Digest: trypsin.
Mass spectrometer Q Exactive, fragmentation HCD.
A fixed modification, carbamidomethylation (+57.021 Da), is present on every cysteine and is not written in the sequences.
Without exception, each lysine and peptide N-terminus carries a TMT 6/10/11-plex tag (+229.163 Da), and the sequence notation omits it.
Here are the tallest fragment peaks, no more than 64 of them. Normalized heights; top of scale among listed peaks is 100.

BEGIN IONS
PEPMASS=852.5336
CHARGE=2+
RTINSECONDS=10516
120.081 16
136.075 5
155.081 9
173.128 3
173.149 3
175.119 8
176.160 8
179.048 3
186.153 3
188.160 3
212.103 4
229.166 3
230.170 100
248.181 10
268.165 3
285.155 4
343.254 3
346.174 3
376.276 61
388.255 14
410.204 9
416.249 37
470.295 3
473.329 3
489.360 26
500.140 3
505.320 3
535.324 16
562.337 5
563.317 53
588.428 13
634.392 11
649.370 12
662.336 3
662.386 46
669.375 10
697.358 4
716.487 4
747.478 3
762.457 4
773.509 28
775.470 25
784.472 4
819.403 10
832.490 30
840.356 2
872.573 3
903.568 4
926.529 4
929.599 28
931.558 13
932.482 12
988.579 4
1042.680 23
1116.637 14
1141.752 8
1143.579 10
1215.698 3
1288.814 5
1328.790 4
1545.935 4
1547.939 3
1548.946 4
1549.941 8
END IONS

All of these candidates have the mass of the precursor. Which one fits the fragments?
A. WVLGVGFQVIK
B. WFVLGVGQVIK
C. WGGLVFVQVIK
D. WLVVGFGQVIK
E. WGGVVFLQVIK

Option: B; peptide: WFVLGVGQVIK.

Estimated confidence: very strong
Peak identities: 120.08 (immonium F) | 230.17 (tag ion) | 285.16 (internal VGQ) | 376.28 (y1+) | 388.26 (a1+) | 416.25 (b1+) | 489.36 (y2+) | 535.32 (a2+) | 563.32 (b2+) | 588.43 (y3+) | 634.39 (a3+) | 662.39 (b3+) | 716.49 (y4+) | 747.48 (a4+) | 773.51 (y5+) | 775.47 (b4+) | 832.49 (b5+) | 872.57 (y6+) | 903.57 (a6+) | 929.60 (y7+) | 931.56 (b6+) | 988.58 (b7+) | 1042.68 (y8+) | 1116.64 (b8+) | 1141.75 (y9+) | 1215.70 (b9+) | 1288.81 (y10+) | 1328.79 (b10+)